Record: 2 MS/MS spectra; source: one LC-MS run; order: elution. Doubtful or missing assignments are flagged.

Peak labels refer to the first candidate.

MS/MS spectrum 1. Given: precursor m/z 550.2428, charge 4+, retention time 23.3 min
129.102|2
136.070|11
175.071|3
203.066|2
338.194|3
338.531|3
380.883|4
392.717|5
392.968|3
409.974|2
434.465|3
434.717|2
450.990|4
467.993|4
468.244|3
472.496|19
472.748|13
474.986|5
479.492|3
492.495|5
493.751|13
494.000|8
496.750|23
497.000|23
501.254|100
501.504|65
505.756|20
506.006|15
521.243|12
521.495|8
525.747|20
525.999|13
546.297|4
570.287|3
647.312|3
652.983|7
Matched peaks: nothing assigned
Candidate: unassigned

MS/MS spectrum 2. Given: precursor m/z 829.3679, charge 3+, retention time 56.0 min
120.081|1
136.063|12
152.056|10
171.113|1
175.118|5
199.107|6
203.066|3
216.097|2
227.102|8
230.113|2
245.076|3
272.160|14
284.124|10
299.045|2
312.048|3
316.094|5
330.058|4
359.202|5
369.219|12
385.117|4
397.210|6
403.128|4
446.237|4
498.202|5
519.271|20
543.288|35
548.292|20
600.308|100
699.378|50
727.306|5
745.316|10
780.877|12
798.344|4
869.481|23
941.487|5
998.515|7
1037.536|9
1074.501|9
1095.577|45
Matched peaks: {"600.308": "y6", "543.288": "y5", "359.202": "y3", "175.118": "y1", "446.237": "y4"}
Candidate: EIQS(+79.97)QQRLESLSET(+79.97)PGPSSPR
Match confidence: 20%
Lower-ranked matches: EIQS(+79.97)QQRLESLS(+79.97)ETPGPSSPR (confidence 10%); EIQSQQRLES(+79.97)LSET(+79.97)PGPSSPR (confidence 10%); EIQSQQRLESLS(+79.97)ET(+79.97)PGPSSPR (confidence 5%); something unlisted (confidence 55%)
Localization is not certain.

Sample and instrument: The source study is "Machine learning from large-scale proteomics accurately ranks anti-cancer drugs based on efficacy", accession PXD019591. The sample comes from Homo sapiens. The protease used was trypsin. MS instrument: Q Exactive Plus.